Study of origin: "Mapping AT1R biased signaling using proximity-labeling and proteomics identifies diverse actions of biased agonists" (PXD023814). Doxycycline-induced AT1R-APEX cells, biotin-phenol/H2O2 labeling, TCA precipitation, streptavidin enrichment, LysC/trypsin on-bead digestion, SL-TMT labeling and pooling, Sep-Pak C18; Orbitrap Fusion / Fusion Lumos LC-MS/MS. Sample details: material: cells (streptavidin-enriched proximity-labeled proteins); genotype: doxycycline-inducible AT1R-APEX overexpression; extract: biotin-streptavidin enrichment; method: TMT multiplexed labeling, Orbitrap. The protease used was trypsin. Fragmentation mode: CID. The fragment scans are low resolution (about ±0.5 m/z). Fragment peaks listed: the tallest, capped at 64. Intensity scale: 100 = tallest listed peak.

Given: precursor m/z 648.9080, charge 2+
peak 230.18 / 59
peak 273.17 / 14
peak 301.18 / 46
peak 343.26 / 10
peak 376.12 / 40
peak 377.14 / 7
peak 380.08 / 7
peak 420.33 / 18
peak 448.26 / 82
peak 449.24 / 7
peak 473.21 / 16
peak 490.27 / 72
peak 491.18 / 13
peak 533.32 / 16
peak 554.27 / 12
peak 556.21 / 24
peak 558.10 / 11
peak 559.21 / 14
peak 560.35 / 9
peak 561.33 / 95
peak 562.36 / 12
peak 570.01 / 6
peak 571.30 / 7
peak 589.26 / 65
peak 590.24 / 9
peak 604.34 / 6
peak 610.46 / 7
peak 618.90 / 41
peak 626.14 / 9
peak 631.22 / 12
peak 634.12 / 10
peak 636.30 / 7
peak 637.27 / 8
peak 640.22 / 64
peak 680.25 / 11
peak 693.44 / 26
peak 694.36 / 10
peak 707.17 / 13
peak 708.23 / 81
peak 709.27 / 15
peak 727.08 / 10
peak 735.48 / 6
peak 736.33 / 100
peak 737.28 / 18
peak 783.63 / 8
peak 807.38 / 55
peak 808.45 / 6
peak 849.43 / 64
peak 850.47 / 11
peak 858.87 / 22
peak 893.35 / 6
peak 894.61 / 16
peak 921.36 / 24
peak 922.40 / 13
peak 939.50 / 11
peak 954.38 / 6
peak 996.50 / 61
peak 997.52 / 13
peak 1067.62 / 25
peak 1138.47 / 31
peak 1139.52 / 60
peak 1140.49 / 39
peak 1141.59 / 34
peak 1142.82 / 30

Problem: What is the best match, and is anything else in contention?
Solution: {"[TMT6plex]-AFLFVNK[TMT6plex]": "99%"}

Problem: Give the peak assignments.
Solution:
376.12 → y1
490.27 → y2
589.26 → y3
736.33 → y4
849.43 → y5
996.50 → y6
301.18 → b1
448.26 → b2
561.33 → b3
708.23 → b4
807.38 → b5
921.36 → b6
473.21 → y2-NH3
571.30 → y3-H2O
273.17 → a1
420.33 → a2
533.32 → a3
893.35 → a6
640.22 → precursor-H2O++
377.14 → y1 13C
449.24 → b2 13C
491.18 → y2 13C
562.36 → b3 13C
590.24 → y3 13C
709.27 → b4 13C
737.28 → y4 13C
808.45 → b5 13C
850.47 → y5 13C
922.40 → b6 13C
997.52 → y6 13C